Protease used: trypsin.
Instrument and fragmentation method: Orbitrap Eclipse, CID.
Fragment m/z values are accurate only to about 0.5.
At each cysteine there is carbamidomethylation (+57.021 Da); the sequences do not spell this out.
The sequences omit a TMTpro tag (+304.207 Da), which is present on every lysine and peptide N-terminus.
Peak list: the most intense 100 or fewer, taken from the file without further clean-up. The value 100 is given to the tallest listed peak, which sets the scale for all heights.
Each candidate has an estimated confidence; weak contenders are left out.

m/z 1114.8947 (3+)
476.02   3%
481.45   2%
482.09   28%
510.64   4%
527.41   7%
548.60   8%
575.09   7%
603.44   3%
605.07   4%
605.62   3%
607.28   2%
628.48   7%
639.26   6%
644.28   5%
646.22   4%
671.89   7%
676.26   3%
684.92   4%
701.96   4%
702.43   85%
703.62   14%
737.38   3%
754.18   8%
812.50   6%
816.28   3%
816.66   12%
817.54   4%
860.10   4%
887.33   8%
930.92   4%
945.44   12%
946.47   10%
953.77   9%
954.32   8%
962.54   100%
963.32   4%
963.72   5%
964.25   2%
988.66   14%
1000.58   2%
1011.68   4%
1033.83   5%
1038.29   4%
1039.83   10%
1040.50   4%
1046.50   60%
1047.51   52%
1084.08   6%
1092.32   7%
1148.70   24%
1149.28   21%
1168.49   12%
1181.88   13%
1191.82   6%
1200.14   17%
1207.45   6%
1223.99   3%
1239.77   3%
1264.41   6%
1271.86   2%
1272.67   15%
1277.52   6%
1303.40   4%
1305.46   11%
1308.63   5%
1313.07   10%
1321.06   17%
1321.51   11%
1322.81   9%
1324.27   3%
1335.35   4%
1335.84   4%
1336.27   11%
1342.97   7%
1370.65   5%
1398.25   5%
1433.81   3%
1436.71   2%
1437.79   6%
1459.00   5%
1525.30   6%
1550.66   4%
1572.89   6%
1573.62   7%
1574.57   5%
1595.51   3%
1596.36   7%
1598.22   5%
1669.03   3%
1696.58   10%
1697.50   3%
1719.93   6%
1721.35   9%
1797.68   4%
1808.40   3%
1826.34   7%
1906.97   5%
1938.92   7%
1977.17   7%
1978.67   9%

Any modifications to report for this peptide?
None to report.

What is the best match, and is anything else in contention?
VWLLETPQADDFWCEGEPYPGPK [secure]

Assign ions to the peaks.
| m/z | ion |
|---|---|
| 482.09 | y6(2+) |
| 548.60 | y2 |
| 702.43 | y4 |
| 703.62 | y4 13C |
| 812.50 | y11(2+) |
| 816.66 | b4 |
| 817.54 | b4 13C |
| 945.44 | b5 or y6-NH3 |
| 953.77 | b13(2+) |
| 962.54 | y6 |
| 1046.50 | b6 |
| 1148.70 | y8 |
| 1149.28 | y17(2+) |
| 1239.77 | b18(2+) |
| 1271.86 | b8 |
| 1277.52 | y9 |
| 1321.51 | b19(2+) |
| 1398.25 | b21(2+) |
| 1572.89 | b11 |
| 1719.93 | b12 |